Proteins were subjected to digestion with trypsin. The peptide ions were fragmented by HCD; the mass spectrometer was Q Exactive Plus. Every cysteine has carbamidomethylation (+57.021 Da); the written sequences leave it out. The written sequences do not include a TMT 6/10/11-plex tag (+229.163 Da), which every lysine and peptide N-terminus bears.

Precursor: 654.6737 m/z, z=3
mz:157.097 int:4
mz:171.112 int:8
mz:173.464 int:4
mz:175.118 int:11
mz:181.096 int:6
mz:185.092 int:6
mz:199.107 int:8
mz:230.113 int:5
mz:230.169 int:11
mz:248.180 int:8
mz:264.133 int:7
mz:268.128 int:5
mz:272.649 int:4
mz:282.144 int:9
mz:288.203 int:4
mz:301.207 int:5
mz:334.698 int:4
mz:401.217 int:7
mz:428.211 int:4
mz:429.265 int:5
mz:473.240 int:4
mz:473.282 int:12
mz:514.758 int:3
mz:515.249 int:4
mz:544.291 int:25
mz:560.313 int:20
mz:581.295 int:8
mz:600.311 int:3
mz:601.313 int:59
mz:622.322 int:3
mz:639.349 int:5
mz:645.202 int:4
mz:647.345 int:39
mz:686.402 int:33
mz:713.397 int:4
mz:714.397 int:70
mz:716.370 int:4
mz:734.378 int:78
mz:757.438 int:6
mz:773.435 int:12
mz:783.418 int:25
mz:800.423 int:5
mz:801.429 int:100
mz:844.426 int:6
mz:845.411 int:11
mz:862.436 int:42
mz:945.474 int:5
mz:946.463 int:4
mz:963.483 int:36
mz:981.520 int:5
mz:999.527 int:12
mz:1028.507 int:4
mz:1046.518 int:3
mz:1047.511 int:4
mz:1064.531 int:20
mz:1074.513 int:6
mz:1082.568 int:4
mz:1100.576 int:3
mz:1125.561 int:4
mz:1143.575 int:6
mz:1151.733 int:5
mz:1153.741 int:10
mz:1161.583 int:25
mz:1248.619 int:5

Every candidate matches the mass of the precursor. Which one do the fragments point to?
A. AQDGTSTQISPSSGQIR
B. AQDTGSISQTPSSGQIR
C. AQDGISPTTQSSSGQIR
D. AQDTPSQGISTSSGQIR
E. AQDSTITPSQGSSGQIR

Option C. Compare the matched b and y ions: 9 for A, 8 for B, 20 for C, 8 for D and 8 for E.

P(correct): 0.99
Fragment assignments: 157.097 is int SP-CO, 171.112 is int GI, 175.118 is y1, 181.096 is int PT-H2O, 185.092 is int SP, 199.107 is int PT, 230.113 is int TQ, 230.169 is cleaved tag, 288.203 is y2, 301.207 is b1, 428.211 is int PTTQ, 429.265 is b2, 473.240 is y9-H2O++, 473.282 is y4, 544.291 is b3, 560.313 is y5, 581.295 is y11++, 601.313 is b4, 647.345 is y6, 686.402 is a5, 714.397 is b5, 716.370 is y7-H2O, 734.378 is y7, 773.435 is a6, 783.418 is b6-H2O, 801.429 is b6, 844.426 is y8-H2O, 845.411 is y8-NH3, 862.436 is y8, 945.474 is y9-H2O, 946.463 is y9-NH3, 963.483 is y9, 981.520 is b8-H2O, 999.527 is b8, 1046.518 is y10-H2O, 1047.511 is y10-NH3, 1064.531 is y10, 1082.568 is b9-H2O, 1100.576 is b9, 1143.575 is y11-H2O, 1161.583 is y11, 1248.619 is y12